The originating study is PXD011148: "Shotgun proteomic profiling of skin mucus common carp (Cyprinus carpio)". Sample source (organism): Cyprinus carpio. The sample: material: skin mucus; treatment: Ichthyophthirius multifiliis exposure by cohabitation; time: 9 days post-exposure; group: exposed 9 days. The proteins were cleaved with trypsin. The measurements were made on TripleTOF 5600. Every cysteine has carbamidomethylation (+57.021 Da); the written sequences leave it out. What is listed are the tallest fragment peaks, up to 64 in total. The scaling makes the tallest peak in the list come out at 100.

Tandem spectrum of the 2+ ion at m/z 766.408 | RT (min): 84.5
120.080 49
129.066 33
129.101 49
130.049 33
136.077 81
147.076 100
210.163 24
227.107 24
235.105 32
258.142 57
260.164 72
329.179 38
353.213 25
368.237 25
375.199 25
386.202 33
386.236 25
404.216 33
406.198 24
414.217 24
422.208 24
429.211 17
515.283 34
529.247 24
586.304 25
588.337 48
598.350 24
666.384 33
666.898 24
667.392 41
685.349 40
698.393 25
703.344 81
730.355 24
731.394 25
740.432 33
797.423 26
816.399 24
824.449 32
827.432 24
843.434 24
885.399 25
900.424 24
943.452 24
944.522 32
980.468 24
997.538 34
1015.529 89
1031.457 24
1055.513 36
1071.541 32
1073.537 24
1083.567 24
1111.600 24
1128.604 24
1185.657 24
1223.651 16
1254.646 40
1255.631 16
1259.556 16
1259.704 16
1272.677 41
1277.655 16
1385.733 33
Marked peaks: 147.08 y1, 260.16 y2, 404.22 y4, 588.34 y6, 386.24 b4, 515.28 b5, 703.34 b7, 1015.53 b10, 1128.60 b11, 1272.68 b13, 1385.73 b14, 129.07 y1-H2O, 130.05 y1-NH3, 329.18 y3-H2O, 386.20 y4-H2O, 698.39 y7-H2O, 1111.60 b11-NH3, 1254.65 b13-H2O, 1255.63 b13-NH3
Likeliest peptide: SGKLEGMLQAIGSLQ, 99%
Modifications: none; Formula: C65H114N18O22S; Theoretical neutral mass: 1530.8076 Da; Bond coverage: 8 of 14; Stretches of unproven order: S1-L4, G6-M7, L8-Q9, G12-S13